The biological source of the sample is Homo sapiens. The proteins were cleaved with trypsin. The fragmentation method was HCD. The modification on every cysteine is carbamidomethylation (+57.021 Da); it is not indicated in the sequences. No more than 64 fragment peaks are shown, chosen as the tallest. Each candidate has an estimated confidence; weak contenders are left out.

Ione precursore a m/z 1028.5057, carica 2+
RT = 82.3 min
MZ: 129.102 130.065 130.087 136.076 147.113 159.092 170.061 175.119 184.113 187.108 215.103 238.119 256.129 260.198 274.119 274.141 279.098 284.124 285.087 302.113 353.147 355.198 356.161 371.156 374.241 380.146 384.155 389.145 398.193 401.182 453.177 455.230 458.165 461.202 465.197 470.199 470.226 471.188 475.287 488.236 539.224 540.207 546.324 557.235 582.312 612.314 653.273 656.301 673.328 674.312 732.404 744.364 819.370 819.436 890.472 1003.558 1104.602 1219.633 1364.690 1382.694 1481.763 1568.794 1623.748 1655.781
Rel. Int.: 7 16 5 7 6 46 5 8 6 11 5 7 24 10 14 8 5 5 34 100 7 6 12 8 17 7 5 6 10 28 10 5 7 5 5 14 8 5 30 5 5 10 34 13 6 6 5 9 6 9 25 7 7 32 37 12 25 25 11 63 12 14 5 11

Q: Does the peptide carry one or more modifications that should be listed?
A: None to report.

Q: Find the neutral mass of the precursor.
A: 2054.997 Da, calculated as (m/z − 1.00728) × 2.

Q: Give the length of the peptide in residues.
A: Its length is 18 residues.

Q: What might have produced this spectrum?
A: {"WDVSSVYDTIASWATNLK": "near certain"}

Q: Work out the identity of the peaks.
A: y1-H2O = 129.102 | y1-NH3 = 130.087 | imm(Y) = 136.076 | y1 = 147.113 | imm(W) = 159.092 | int. VS = 187.108 | int. DV = 215.103 | int. VSS-H2O = 256.129 | y2 = 260.198 | a2 = 274.119 | int. VSS = 274.141 | int. YD = 279.098 | b2 = 302.113 | y3 = 374.241 | int. YDT = 380.146 | b3 = 401.182 | int. SVYD = 465.197 | b4-H2O = 470.199 | y4 = 475.287 | y5 = 546.324 | b5-H2O = 557.235 | b6-H2O = 656.301 | b6 = 674.312 | y6 = 732.404 | b7-H2O = 819.370 | y7 = 819.436 | y8 = 890.472 | y9 = 1003.558 | y10 = 1104.602 | y11 = 1219.633 | y12-H2O = 1364.690 | y12 = 1382.694 | y13 = 1481.763 | y14 = 1568.794

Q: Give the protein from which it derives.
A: Inositol 1,4,5-triphosphate receptor associated 2 (IRAG2, Q12912), residues 470 to 487.